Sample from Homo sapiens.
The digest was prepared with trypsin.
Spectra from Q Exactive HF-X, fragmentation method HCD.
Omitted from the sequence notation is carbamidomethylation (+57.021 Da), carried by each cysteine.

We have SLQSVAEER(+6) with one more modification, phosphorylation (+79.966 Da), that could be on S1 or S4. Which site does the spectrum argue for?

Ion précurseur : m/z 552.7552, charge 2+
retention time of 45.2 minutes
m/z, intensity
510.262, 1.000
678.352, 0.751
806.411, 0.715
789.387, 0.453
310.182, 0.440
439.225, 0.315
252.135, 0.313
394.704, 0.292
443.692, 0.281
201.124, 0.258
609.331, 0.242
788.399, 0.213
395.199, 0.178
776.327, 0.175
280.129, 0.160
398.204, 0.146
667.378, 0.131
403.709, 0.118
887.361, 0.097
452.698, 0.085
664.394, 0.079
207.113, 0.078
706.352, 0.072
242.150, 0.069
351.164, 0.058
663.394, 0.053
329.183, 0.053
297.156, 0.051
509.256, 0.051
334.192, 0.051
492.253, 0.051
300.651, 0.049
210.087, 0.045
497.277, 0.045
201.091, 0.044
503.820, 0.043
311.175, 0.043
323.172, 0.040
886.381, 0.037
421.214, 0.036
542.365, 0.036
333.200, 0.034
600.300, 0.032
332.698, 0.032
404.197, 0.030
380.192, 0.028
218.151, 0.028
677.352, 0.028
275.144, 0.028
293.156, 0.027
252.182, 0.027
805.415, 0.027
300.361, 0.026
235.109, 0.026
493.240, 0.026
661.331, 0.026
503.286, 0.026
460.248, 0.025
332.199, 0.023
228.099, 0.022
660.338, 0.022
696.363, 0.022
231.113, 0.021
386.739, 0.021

Localization to S4 is in line with b2 at 201.124, y7(2+) at 452.698 and y6 at 776.327; localization to S1 is not. With the modification at S4, the peptide reads SLQS(ph)VAEER(+6).

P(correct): 0.99
Peaks accounted for: 201.124 = b2 | 242.150 = internal-LQ | 293.156 = y2-NH3 | 310.182 = y2 | 311.175 = b3-H2O | 329.183 = b3 | 398.204 = b4-H3PO4 | 403.709 = y7-H3PO4(2+) | 421.214 = y3-H2O | 439.225 = y3 | 443.692 = y7-H2O(2+) | 452.698 = y7(2+) | 460.248 = y8-H3PO4(2+) | 492.253 = y4-H2O | 493.240 = y4-NH3 | 497.277 = b5-H3PO4 | 510.262 = y4 | 609.331 = y5 | 678.352 = y6-H3PO4 | 776.327 = y6 | 806.411 = y7-H3PO4 | 886.381 = y7-H2O | 887.361 = y7-NH3